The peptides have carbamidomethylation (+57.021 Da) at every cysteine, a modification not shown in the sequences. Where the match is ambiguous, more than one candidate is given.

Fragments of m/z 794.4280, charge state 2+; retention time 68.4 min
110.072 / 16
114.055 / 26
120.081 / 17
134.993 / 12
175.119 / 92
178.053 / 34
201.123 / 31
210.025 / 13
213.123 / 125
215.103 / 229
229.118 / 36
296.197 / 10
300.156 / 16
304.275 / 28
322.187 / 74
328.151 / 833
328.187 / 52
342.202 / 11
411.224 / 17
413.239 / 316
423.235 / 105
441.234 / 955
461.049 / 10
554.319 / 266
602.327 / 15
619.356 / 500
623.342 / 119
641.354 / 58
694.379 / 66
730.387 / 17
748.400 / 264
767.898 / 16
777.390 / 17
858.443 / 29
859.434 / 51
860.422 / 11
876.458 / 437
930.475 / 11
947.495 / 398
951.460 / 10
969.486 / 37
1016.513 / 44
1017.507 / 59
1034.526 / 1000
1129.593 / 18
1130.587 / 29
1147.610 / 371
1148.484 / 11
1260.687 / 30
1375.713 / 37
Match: [Acetyl]-AVDLLSAQEPVTFR
Est. probability: 0.99
Monoisotopic mass: 1586.8304 Da
Precursor mass error: +6.9 ppm
Intensity explained: 97%
Bond coverage: 12 of 13
From protein: Zinc finger protein 354C (ZNF354C, Q86Y25)
Protein positions: 2-15
Taxon: Homo sapiens
Annotated peaks:
114.055 b1
120.081 imm(F)
175.119 y1
201.123 internal-LS
213.123 b2
215.103 internal-VD
229.118 internal-DL
300.156 a3
322.187 y2
328.151 b3
328.187 internal-VDL
342.202 internal-DLL
413.239 a4
423.235 y3
441.234 b4
554.319 b5
602.327 y5-NH3
619.356 y5
623.342 b6-H2O
641.354 b6
694.379 b7-H2O
730.387 y6-H2O
748.400 y6
858.443 y7-H2O
859.434 y7-NH3
876.458 y7
930.475 y8-NH3
947.495 y8
969.486 b9
1016.513 y9-H2O
1017.507 y9-NH3
1034.526 y9
1129.593 y10-H2O
1130.587 y10-NH3
1147.610 y10
1260.687 y11
1375.713 y12

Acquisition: Taxonomy: Homo sapiens. Sample details: strain: U2OS; material: cells; method: Q Exactive HF; fraction: F4. The protease here was trypsin. Dissociation method: HCD.